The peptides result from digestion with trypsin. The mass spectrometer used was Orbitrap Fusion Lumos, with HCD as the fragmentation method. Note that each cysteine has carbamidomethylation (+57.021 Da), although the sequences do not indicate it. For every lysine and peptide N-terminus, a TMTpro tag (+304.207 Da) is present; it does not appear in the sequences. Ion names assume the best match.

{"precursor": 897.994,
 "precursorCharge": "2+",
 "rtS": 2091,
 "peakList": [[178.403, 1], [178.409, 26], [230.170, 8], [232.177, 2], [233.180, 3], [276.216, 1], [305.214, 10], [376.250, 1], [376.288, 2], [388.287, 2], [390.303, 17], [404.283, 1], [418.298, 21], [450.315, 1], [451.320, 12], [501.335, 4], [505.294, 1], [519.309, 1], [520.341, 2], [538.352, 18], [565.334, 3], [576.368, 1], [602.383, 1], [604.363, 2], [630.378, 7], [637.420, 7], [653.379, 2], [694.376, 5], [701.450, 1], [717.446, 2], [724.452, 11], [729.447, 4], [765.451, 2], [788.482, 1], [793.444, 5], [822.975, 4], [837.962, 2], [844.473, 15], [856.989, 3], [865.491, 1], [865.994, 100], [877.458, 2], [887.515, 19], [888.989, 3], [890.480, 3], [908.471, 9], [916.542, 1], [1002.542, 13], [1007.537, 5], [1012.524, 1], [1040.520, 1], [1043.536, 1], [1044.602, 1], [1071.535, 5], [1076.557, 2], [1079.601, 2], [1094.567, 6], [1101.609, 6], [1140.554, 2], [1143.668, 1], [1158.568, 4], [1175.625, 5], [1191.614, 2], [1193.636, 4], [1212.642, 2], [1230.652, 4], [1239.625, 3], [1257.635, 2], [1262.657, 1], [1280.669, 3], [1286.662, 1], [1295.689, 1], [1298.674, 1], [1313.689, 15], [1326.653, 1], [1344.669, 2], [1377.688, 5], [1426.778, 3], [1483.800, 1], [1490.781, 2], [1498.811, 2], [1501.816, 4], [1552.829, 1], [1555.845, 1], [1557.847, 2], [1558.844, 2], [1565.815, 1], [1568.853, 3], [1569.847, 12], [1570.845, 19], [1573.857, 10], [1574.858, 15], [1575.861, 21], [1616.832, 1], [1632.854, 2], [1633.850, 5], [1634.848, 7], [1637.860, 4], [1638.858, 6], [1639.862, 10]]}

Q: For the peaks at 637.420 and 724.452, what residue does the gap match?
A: The two peaks differ by 87.032; this matches serine (S), residue mass 87.032.

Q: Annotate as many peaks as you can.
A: 305.214 cleaved tag, 390.303 a1, 418.298 b1, 451.320 y1, 501.335 b2-CH4SO, 520.341 y2-H2O, 538.352 y2, 565.334 b2, 630.378 b3-CH4SO, 637.420 y3, 694.376 b3, 724.452 y4, 729.447 b4-CH4SO, 765.451 a4, 793.444 b4, 844.473 b5-CH4SO, 865.994 precursor-CH4SO²⁺, 887.515 y5, 888.989 precursor-H2O²⁺, 908.471 b5, 1002.542 y6, 1007.537 b6-CH4SO, 1043.536 a6, 1071.535 b6, 1094.567 b7-CH4SO, 1101.609 y7, 1140.554 b7-H2O, 1158.568 b7, 1193.636 b8-CH4SO, 1212.642 y8-H2O, 1230.652 y8, 1239.625 b8-H2O, 1257.635 b8, 1280.669 b9-CH4SO, 1313.689 y9-CH4SO, 1326.653 b9-H2O, 1344.669 b9, 1377.688 y9

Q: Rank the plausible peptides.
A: IM[Oxidation]EVDYSVSK (99%)